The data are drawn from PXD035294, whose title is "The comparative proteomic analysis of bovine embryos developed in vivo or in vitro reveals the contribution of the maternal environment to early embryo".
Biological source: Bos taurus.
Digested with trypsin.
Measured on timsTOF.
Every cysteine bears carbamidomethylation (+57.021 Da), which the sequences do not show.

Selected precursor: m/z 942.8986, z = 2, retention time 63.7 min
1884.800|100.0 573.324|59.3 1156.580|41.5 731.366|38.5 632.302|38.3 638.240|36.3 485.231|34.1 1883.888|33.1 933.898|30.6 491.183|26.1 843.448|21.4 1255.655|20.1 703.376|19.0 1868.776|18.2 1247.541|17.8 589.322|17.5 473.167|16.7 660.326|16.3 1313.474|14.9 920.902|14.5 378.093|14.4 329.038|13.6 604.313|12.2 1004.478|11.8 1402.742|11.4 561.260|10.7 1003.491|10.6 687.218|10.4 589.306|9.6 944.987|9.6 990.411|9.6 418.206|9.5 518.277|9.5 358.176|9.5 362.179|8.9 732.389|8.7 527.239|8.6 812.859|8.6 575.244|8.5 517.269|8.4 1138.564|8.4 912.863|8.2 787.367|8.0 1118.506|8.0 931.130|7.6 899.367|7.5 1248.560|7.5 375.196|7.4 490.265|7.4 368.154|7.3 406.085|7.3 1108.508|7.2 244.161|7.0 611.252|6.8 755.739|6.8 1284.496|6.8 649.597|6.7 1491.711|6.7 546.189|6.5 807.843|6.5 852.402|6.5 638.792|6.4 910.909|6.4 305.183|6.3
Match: DDM[Oxidation]IFEDCGNVPSELK
Chance of being right: 90%
Monoisotopic mass: 1883.7917 Da; Precursor mass error: -4.8 ppm; Share of listed intensity explained: 24%; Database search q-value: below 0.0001; From protein: Sodium/potassium-transporting ATPase subunit beta (ATP1B1, G3MWR4); Residues: 119-134; Taxon: Bos taurus; Observed mass: 1883.783 Da; Order not shown by the fragments: D1-M3, G9-V11, P12-K16
Peak assignments: 378.093 [b3], 473.167 [b4-H2O], 491.183 [b4], 573.324 [y5], 638.240 [b5], 843.448 [y8], 933.898 [p-H2O++], 1003.491 [y9], 1118.506 [y10], 1247.541 [y11]